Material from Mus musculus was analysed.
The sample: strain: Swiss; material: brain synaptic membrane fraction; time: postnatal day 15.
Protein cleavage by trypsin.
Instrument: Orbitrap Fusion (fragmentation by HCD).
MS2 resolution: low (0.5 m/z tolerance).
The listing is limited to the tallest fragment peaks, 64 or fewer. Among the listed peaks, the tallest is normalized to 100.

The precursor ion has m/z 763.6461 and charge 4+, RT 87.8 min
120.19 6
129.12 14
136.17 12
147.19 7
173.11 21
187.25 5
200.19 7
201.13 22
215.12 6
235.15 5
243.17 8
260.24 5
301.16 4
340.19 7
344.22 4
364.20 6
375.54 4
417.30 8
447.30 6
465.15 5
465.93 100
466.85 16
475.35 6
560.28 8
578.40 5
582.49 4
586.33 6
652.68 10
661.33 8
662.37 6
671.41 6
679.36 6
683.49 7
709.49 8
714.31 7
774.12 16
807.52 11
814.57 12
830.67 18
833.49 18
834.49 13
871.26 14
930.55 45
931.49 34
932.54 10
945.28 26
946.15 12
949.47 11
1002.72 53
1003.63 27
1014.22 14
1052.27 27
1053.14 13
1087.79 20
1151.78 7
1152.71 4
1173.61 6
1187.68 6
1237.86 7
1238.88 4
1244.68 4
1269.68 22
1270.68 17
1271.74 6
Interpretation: AEYTLTAQAVDFETNKPLEPPSEFIIK
ID confidence: near certain, 99%
Modified residues: none; Precursor error: +2.1 ppm; Observed mass: 3050.555 Da; Stretches of unproven order: A1-E2, E13-K16, P17-E19, P21-F24
Peak assignments: 465.93 -> y8++, 1002.72 -> y17++, 930.55 -> y8+, 931.49 -> y8+ iso1, 1052.27 -> y18++, 945.28 -> y16++, 1269.68 -> y11+, 201.13 -> b2+, 173.11 -> a2+, 1087.79 -> y19++, 833.49 -> y7+, 1270.68 -> y11+ iso1, 871.26 -> y15++, 129.12 -> y1-H2O+, 136.17 -> immonium Y, 949.47 -> b9+, 560.28 -> b5-H2O+, 417.30 -> y7++, 243.17 -> y2-NH3+, 661.33 -> b6-H2O+, 1151.78 -> y20++, 147.19 -> y1+, 1237.86 -> y22++, 364.20 -> b3+, 120.19 -> immonium F, 679.36 -> b6+, 578.40 -> b5+, 187.25 -> y3++, 465.15 -> b4+, 260.24 -> y2+